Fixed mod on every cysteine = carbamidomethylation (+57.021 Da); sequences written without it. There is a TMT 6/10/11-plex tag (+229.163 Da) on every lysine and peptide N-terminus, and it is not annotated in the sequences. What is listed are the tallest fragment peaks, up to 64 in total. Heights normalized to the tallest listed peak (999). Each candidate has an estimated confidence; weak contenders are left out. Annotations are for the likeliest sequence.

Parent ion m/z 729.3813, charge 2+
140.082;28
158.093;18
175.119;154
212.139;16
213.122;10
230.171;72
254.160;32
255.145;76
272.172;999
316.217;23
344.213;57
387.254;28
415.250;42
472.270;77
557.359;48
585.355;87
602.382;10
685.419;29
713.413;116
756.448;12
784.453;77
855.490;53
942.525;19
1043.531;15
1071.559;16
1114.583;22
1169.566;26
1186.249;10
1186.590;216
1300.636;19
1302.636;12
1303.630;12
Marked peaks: y2 = 272.172, b10 = 1186.590, y1 = 175.119, b5 = 713.413, b4 = 585.355, b6 = 784.453, b3 = 472.270, y2-NH3 = 255.145, tag ion = 230.171, b1 = 344.213, b7 = 855.490, a4 = 557.359, b2 = 415.250, y2-H2O = 254.160, a5 = 685.419, a2 = 387.254, b10-NH3 = 1169.566, a1 = 316.217, b8 = 942.525, y1-NH3 = 158.093, b9 = 1071.559
Candidates, best first:
1) NAGLQAASEDPR, firm, 99%
Theoretical neutral mass: 1456.7473 Da; Precursor mass error: +0.5 ppm; Matched intensity: 93%; Cleavages seen: 11 of 11; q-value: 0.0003; Source protein: Retinol-binding protein 3 (RBP3, P10745); Position in protein: 373-384; Species: Homo sapiens; Measured neutral mass: 1456.748 Da; Specificity: one end was not made by the enzyme; Order taken from the database: none

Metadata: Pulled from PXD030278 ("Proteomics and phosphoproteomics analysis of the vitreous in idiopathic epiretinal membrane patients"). This one is from Homo sapiens. Proteins were cut into peptides with trypsin. For these measurements the instrument was Orbitrap Exploris 480 and fragmentation was done by HCD.